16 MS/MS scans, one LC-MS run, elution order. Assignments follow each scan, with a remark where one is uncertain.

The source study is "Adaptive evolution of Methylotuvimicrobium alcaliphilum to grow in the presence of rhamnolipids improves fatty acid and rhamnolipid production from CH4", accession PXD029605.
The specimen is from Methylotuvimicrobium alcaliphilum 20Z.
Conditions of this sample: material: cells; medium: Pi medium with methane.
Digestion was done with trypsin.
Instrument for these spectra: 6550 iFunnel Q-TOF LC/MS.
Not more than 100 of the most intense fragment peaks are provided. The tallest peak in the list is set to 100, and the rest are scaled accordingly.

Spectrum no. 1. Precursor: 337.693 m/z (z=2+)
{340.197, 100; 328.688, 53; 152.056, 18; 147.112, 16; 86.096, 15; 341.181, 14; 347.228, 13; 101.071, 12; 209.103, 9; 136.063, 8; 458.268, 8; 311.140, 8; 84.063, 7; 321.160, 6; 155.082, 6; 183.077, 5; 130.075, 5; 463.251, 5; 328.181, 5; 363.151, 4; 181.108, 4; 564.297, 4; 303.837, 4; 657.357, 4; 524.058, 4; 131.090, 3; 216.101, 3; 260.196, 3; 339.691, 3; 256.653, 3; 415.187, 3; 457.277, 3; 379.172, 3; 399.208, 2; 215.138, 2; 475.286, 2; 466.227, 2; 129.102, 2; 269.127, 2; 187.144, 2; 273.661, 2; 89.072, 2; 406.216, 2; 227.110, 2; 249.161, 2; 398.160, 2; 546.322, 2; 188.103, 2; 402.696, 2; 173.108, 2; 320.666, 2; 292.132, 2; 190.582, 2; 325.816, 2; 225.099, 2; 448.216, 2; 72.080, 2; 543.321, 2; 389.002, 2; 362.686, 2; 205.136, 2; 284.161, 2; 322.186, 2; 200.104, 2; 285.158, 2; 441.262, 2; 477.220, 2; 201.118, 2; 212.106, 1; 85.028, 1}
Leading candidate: unidentified

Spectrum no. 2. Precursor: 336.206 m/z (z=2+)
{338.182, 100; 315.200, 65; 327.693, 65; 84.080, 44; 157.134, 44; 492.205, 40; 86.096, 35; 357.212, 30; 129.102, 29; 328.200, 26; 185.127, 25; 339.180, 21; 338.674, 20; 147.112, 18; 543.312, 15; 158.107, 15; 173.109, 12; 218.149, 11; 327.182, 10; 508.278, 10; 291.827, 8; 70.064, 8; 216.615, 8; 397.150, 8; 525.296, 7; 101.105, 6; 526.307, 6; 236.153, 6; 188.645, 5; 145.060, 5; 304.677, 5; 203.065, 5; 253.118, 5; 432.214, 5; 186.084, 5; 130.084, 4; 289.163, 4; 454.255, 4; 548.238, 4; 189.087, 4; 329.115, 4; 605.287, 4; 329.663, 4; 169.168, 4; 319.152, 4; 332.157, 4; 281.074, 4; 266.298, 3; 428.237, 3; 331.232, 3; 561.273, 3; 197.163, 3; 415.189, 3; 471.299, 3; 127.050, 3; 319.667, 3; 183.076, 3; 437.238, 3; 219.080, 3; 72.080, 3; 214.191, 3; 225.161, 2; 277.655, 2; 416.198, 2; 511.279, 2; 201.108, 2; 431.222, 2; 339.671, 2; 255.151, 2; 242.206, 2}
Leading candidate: none found

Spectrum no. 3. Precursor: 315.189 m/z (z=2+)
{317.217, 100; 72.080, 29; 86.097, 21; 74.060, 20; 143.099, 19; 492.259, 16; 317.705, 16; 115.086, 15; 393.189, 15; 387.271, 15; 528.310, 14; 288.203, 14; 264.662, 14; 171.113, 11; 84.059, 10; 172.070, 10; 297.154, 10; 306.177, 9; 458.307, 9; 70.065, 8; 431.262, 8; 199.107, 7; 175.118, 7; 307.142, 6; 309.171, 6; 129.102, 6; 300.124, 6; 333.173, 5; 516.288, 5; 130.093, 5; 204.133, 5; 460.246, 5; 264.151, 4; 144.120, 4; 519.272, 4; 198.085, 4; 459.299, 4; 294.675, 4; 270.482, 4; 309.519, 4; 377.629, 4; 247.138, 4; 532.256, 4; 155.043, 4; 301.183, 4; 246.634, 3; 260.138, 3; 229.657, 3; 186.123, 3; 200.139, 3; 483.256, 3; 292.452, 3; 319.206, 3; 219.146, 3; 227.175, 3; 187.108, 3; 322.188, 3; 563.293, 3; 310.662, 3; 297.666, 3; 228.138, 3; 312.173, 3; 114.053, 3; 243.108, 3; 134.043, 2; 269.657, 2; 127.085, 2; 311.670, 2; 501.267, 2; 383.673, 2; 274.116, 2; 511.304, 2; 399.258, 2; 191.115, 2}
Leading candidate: no reliable match

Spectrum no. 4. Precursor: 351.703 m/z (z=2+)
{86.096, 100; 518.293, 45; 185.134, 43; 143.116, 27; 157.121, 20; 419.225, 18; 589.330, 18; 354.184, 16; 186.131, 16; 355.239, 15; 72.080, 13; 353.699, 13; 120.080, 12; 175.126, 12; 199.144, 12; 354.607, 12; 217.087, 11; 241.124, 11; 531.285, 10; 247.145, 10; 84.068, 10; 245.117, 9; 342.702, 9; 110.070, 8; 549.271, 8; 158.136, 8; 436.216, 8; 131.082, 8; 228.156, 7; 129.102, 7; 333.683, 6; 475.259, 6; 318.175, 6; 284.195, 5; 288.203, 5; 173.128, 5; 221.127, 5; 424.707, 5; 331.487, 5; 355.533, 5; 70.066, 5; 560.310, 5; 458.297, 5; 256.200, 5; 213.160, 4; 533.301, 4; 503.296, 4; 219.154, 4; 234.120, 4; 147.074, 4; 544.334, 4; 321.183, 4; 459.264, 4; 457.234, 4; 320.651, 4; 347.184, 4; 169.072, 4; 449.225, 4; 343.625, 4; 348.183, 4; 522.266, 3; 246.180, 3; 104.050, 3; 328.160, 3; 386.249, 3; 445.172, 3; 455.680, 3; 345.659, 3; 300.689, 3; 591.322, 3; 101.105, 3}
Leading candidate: none found

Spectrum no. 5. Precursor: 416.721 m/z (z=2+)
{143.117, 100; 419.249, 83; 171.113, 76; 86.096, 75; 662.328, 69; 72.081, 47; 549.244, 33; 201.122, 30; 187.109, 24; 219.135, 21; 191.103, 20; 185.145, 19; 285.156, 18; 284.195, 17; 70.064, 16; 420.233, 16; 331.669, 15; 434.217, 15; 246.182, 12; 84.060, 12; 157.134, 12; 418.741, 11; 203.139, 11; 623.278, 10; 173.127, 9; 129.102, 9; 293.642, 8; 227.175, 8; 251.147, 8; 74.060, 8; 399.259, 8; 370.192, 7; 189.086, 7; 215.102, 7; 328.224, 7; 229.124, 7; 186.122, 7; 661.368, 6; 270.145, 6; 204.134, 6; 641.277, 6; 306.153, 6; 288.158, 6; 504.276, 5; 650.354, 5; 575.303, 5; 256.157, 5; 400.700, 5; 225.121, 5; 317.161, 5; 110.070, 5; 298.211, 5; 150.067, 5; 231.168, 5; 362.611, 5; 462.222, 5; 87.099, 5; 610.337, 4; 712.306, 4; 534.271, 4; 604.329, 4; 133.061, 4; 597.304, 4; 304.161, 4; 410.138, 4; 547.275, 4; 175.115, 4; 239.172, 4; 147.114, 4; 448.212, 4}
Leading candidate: no reliable match

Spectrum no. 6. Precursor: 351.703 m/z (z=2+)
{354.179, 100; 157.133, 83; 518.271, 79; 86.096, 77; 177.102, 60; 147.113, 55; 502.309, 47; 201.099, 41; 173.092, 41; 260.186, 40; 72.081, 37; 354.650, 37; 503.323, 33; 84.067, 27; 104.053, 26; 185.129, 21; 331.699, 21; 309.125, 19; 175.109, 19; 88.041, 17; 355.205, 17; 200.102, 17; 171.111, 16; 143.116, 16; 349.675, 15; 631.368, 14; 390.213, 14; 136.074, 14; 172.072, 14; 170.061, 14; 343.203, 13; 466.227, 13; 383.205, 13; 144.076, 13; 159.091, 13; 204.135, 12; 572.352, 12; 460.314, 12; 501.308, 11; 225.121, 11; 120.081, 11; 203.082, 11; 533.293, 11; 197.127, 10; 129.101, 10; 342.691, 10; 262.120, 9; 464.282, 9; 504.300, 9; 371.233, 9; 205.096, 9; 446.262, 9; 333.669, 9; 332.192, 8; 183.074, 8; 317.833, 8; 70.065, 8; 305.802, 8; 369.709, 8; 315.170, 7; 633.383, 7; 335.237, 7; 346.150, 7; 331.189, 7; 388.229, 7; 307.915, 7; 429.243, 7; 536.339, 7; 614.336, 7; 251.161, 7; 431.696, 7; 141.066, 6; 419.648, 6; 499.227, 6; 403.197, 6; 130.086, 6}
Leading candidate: no reliable match

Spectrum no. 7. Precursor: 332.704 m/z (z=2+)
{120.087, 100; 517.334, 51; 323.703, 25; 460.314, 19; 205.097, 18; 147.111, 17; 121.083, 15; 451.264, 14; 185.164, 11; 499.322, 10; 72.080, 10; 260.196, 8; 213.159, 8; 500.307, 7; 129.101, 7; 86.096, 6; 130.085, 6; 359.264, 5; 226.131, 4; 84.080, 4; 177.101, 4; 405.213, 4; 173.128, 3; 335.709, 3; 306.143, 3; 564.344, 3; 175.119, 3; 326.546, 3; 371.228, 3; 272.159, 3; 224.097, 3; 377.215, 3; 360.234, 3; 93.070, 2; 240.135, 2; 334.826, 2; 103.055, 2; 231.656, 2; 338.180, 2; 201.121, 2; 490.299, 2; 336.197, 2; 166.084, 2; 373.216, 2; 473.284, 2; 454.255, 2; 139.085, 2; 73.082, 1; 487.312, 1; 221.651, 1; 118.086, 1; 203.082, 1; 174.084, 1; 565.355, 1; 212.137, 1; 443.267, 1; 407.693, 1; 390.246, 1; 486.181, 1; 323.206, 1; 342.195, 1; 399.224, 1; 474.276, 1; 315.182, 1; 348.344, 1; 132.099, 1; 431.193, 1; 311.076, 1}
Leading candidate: no reliable match

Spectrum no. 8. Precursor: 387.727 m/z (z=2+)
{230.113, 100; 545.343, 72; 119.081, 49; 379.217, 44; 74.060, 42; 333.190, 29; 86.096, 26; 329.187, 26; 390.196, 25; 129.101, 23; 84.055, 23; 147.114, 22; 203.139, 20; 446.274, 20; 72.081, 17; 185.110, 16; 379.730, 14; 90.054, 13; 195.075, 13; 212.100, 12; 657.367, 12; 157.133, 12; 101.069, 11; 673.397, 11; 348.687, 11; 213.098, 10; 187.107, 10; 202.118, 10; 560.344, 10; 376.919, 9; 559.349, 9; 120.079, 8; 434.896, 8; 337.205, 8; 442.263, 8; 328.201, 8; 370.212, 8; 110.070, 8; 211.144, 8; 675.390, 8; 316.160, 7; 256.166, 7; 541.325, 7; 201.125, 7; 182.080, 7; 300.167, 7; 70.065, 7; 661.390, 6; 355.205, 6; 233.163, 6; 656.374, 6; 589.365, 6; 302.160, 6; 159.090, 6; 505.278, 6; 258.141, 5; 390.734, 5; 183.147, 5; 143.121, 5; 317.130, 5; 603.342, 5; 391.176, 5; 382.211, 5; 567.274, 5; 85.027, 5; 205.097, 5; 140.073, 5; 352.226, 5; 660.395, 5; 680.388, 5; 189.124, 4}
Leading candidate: TK(+42.01)GIGTR
Confidence in the match: possible
Lower-ranked matches: (+42.01)-TKGIGTR - unlikely
Labelled peaks, taking the likeliest candidate: 333.190 y3, 446.274 y4, 673.397 y6, 337.205 y6++, 329.187 b3, 442.263 b4, 316.160 y3-NH3, 656.374 y6-NH3, 328.201 y6-H2O++, 74.060 a1, 379.217 precursor-NH3++, 86.096 imm. L/I

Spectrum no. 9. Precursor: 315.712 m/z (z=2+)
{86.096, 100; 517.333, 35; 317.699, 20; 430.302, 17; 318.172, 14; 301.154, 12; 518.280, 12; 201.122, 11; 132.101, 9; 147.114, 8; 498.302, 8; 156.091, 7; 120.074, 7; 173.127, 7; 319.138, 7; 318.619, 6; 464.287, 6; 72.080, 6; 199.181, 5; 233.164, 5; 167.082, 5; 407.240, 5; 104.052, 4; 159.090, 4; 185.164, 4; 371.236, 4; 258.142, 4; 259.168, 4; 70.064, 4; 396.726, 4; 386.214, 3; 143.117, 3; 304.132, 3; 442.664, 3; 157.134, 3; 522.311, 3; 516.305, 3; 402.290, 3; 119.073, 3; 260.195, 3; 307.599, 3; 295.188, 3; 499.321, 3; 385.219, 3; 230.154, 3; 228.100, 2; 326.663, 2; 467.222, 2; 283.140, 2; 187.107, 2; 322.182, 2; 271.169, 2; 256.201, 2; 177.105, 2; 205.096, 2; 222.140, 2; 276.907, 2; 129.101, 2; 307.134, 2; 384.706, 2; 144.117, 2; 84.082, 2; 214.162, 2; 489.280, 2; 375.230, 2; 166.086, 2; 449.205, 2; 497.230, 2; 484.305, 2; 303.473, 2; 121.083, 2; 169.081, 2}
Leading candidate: none found

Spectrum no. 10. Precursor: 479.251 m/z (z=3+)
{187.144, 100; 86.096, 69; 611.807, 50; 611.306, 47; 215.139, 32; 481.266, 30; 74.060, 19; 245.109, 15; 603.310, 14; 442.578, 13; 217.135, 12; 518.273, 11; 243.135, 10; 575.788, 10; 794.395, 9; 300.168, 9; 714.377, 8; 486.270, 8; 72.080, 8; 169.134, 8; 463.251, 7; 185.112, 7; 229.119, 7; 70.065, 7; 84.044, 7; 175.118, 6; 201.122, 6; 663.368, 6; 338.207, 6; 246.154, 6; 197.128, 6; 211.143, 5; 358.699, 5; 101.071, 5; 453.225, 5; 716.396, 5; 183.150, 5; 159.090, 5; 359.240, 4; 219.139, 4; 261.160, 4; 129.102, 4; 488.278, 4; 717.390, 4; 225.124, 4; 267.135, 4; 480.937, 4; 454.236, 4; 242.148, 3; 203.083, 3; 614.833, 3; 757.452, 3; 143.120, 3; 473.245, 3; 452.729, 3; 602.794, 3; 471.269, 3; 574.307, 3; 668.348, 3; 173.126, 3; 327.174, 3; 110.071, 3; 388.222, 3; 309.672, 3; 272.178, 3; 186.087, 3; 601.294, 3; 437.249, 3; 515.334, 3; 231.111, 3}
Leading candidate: none found

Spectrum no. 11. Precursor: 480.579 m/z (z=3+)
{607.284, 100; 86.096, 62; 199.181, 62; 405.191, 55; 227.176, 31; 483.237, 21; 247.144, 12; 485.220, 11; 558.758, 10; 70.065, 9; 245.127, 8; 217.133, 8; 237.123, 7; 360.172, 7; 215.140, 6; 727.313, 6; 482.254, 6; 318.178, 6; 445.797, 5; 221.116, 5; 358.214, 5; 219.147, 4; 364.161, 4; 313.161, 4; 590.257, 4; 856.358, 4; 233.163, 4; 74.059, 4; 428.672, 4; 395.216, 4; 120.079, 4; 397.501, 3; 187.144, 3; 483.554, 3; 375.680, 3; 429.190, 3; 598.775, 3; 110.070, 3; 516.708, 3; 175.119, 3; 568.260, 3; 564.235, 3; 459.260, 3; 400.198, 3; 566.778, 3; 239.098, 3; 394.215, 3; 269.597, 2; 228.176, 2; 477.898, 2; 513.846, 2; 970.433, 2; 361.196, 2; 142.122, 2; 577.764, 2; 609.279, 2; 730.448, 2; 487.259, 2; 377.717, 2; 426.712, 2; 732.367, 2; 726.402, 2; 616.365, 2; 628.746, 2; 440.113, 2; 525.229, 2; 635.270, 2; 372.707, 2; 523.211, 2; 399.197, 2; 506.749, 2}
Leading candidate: unknown

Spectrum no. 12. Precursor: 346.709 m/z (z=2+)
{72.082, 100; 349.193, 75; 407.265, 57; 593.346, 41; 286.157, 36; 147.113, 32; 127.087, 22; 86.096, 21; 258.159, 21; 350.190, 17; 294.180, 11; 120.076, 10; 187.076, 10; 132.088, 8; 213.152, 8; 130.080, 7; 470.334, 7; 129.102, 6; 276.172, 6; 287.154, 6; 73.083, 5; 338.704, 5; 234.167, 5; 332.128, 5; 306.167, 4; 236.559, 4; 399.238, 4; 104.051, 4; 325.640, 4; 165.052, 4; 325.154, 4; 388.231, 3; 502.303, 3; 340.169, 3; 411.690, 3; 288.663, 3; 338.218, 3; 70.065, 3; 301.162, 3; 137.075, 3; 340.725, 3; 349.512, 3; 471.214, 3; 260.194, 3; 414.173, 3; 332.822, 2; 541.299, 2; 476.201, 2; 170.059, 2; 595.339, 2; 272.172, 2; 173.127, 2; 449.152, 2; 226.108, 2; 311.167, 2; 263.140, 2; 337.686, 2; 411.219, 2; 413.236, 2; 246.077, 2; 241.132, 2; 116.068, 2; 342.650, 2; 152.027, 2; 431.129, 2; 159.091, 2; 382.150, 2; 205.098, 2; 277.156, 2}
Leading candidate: unknown

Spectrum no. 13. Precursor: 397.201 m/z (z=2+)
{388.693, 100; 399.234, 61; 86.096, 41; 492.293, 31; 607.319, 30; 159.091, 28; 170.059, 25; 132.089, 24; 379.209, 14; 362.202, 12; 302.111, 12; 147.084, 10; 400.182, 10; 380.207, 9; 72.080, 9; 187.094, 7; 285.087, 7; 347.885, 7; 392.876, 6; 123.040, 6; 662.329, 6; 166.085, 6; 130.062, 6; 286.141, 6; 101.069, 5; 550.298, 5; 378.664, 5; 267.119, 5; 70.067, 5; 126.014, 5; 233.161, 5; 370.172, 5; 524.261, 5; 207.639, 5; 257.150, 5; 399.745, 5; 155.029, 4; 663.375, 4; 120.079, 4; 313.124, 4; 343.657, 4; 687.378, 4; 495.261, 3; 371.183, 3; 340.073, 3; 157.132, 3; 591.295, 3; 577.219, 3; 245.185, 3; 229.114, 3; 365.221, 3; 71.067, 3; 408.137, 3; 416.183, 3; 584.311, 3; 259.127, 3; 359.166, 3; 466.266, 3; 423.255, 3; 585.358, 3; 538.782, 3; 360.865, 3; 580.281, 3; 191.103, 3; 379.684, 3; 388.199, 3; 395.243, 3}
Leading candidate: unknown

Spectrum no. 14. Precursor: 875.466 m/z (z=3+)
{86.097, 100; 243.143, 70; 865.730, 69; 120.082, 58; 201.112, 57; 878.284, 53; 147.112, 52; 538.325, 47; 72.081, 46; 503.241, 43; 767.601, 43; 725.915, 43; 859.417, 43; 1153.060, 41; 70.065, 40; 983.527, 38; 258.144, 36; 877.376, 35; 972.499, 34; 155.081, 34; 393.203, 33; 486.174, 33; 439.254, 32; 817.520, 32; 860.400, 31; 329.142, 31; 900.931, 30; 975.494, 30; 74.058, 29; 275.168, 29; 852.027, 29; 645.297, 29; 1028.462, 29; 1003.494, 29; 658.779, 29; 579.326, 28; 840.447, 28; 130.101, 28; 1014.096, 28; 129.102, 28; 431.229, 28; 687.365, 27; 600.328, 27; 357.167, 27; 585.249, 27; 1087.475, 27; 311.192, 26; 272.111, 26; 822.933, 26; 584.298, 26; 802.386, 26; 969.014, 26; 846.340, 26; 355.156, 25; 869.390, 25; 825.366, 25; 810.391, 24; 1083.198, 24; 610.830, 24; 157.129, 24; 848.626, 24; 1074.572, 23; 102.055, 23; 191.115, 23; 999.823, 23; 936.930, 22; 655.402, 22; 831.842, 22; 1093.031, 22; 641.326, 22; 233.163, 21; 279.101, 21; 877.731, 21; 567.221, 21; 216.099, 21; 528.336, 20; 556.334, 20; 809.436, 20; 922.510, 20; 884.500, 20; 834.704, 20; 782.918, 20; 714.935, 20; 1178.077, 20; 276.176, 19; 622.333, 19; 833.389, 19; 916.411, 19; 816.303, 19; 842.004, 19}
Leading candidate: ELLTVVDSLELGLQAAIGDSPEVQK
Confidence in the match: probable
Chemical formula: C115H194N28O41
Theoretical neutral mass: 2623.3956 Da
Labelled peaks: 147.112 y1, 275.168 y2, 600.328 y5, 687.365 y6, 802.386 y7, 859.417 y8, 972.499 y9, 556.334 b5, 655.402 b6, 129.102 y1-H2O, 258.144 y2-NH3, 243.143 y4-H2O++, 439.254 b4-H2O, 538.325 b5-H2O, 102.055 a1, 528.336 a5, 70.065 imm. P, 72.081 imm. V, 86.097 imm. L/I

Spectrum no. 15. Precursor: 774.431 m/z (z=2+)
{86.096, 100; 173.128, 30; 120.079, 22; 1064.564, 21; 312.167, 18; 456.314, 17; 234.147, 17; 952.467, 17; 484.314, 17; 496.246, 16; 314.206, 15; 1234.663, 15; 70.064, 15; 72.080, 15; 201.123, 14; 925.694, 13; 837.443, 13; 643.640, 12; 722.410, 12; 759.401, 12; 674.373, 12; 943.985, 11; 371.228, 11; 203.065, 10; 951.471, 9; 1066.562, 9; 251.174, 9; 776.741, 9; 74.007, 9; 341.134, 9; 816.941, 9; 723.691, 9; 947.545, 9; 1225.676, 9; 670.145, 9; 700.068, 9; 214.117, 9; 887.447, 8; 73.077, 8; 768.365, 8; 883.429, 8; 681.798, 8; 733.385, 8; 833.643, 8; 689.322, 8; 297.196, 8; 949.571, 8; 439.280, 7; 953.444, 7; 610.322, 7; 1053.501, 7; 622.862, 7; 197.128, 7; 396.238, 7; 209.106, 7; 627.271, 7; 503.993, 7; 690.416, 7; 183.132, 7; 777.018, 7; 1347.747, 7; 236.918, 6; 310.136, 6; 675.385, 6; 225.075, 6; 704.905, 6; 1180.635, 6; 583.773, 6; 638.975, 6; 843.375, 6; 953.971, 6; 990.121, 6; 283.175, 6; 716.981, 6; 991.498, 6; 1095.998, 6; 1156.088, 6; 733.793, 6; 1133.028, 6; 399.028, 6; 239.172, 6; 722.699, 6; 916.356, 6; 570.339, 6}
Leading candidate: SLLGIINDILDFSK
Confidence in the match: confident
Chemical formula: C71H118N16O22
Theoretical neutral mass: 1546.8607 Da
Labelled peaks: 234.147 y2, 496.246 y4, 722.410 y6, 837.443 y7, 951.471 y8, 1064.564 y9, 1234.663 y11, 1347.747 y12, 674.373 y12++, 201.123 b2, 314.206 b3, 371.228 b4, 484.314 b5, 173.128 a2, 456.314 a5, 86.096 imm. L/I, 120.079 imm. F

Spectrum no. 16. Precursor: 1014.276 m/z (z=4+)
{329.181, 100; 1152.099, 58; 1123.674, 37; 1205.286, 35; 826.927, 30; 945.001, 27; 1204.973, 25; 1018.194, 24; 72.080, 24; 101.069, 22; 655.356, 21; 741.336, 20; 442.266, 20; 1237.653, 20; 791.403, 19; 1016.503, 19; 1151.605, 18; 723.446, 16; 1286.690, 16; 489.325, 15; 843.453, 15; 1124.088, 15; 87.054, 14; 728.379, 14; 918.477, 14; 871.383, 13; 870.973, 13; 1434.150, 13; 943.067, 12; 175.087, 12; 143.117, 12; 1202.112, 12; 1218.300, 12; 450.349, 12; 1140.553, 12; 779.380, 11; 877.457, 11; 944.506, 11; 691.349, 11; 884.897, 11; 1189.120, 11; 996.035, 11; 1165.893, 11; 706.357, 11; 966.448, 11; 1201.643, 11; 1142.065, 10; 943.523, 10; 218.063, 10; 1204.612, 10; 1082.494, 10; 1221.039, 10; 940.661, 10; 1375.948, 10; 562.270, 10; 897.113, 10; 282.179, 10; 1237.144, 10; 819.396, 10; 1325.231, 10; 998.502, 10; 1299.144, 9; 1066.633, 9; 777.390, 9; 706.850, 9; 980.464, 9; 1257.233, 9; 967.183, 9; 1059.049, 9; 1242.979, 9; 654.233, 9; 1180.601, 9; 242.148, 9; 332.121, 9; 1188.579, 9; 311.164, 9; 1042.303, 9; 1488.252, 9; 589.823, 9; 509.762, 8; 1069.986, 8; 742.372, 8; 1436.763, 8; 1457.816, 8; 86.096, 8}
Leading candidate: unknown